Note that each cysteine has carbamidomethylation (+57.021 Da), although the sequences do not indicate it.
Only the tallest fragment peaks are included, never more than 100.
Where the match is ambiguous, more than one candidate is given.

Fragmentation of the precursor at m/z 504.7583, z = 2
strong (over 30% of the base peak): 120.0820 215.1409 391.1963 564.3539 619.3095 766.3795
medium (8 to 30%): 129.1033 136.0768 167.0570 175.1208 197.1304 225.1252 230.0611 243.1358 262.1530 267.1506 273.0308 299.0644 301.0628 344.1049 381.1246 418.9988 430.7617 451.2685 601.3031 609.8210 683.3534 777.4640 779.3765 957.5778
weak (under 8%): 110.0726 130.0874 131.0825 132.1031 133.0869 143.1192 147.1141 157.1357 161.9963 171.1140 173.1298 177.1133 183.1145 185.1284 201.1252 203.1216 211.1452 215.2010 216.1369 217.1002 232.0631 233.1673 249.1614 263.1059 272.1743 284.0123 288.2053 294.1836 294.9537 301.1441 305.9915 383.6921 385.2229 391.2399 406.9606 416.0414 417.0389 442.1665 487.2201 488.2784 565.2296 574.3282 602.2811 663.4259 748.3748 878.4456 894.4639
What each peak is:
175.12  y1
262.15  y2
391.20  y3
619.31  y5
766.38  y6
383.69  y6(2+)
243.14  b2
601.30  y5-18
602.28  y5-17
748.37  y6-18
225.13  b2-18
487.22  b4-18
215.14  a2
263.11  FN[Deamidated] internal
120.08  F immonium
Leading candidate: ELFN[Deamidated]LESR
Estimated confidence: 98%
Chemical formula: C44H69N11O16
Monoisotopic mass: 1007.4924 Da
Precursor mass error: +9.6 ppm
From protein: Protein Mis18-alpha (MIS18A, Q9NYP9)
Residues: 191-198
Protein's organism: Homo sapiens
Measured neutral mass: 1007.502 Da
Order taken from the database: E1-L2, N4-L5

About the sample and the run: Sample source (organism): Homo sapiens. Digest: trypsin. Method used for fragmentation: HCD.